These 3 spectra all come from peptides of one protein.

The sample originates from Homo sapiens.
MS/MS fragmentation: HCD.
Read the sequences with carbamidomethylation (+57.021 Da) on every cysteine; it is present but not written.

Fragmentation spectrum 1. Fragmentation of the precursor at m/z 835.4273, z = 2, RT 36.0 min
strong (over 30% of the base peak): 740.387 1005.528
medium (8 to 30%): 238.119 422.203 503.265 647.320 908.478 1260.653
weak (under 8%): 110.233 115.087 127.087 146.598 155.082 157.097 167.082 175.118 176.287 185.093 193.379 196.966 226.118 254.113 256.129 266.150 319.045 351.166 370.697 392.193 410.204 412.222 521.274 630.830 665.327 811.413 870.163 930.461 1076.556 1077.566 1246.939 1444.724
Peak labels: 1005.528 y9, 740.387 y6, 503.265 y9^2, 1260.653 y12, 908.478 y8, 238.119 internal APS-H2O, 647.320 b8-H2O, 185.093 internal PS, 155.082 b2, 665.327 b8, 630.830 y12^2, 392.193 b5-H2O, 167.082 internal PS-H2O, 930.461 b11, 1444.724 y14, 1077.566 y10+i, 410.204 b5, 1076.556 y10, 127.087 a2, 256.129 internal APS, 226.118 b3, 266.150 internal PAP, 521.274 internal PSAPPA, 811.413 y7, 157.097 internal PS-CO, 175.118 y1
Proposed sequence: GPAPSPSAPPAPPWQGR, 0.99

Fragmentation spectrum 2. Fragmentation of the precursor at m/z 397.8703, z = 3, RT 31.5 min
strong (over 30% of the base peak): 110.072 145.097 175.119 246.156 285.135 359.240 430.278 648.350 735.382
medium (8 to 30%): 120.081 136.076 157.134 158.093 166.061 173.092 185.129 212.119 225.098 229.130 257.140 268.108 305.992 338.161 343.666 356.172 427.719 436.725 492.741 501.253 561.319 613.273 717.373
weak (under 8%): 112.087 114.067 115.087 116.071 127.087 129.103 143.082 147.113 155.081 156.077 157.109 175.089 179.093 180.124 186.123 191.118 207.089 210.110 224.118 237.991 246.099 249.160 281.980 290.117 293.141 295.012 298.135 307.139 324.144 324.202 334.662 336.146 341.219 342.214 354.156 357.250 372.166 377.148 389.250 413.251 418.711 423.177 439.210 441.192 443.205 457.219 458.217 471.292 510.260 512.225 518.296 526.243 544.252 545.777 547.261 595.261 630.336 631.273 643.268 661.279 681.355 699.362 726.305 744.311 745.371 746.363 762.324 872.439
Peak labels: 735.382 y7, 430.278 y4, 145.097 a2, 285.135 internal FH, 110.072 H immonium, 175.119 y1, 359.240 y3, 246.156 y2, 648.350 y6, 427.719 y8-H2O^2, 436.725 y8^2, 561.319 y5, 173.092 b2, 257.140 internal FH-CO, 229.130 y2-NH3, 225.098 internal HS, 158.093 y1-NH3, 613.273 b6-H2O, 120.081 F immonium, 717.373 y7-H2O, 356.172 internal AFH, 157.134 internal AL-CO, 501.253 y9-H2O^2, 185.129 internal AL, 342.214 y3-NH3, 372.166 internal FHS, 354.156 internal FHS-H2O, 872.439 y8, 457.219 b4, 207.089 internal HS-H2O, 413.251 y4-NH3, 744.311 b7-H2O, 510.260 y9^2, 630.336 y6-H2O, 377.148 internal SSMA, 762.324 b7, 155.081 b2-H2O, 544.252 b5, 443.205 internal AFHS, 526.243 b5-H2O, 180.124 y3^2, 112.087 R-NH3 immonium, 439.210 b4-H2O, 157.109 y1-H2O, 290.117 internal SMA, 545.777 y10^2, 307.139 b6-H2O^2
Proposed sequence: TAFHSSMALAR, 0.99

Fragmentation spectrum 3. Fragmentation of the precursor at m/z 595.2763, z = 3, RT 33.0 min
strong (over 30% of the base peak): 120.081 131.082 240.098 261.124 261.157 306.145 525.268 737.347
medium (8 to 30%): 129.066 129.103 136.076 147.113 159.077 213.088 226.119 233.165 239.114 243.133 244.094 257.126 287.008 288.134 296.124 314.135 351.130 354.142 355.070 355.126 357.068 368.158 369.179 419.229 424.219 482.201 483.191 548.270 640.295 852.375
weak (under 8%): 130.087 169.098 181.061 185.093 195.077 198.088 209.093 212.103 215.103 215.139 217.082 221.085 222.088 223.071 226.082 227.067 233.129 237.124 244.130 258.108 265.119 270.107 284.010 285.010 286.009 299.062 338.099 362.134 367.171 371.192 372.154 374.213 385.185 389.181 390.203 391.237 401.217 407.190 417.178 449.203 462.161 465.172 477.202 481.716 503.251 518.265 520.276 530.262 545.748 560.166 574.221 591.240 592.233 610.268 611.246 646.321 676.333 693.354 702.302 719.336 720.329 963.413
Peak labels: 737.347 y6, 120.081 F immonium, 306.145 b3, 240.098 internal EQ-H2O, 525.268 y4, 131.082 y2^2, 261.157 y2, 369.179 y6^2, 159.077 b2, 852.375 y7, 129.103 y1-H2O, 640.295 y5, 213.088 internal DP, 257.126 internal QQ, 314.135 internal PDT, 424.219 y3, 548.270 b5, 419.229 b4, 147.113 y1, 243.133 internal LE, 244.094 internal QD, 136.076 Y immonium, 296.124 internal PDT-H2O, 288.134 b3-H2O, 258.108 internal EQ, 244.130 y2-NH3, 237.124 internal TY-CO, 518.265 internal FLEQ, 530.262 b5-H2O, 719.336 y6-H2O, 372.154 internal QQD, 676.333 b6, 390.203 internal FLE, 963.413 y8-NH3, 185.093 internal DP-CO, 401.217 b4-H2O, 130.087 y1-NH3, 215.139 internal LE-CO, 520.276 a5, 217.082 internal DT, 407.190 y3-NH3, 391.237 a4, 591.240 internal PDTYN, 481.716 y8-H2O^2, 371.192 internal LEQ, 265.119 internal TY, 545.748 y9-H2O^2, 385.185 internal QQQ, 610.268 y10-NH3^2, 477.202 internal PDTY
Proposed sequence: SAFLEQQQDPDTYNK, 0.99

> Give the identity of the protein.
Transcriptional enhancer factor TEF-3 (TEAD4, Q15561).

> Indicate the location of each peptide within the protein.
TAFHSSMALAR (142-152), GPAPSPSAPPAPPWQGR (201-217), SAFLEQQQDPDTYNK (230-244).

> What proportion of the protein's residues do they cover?
Sequence coverage is 10% (43 of 434 residues).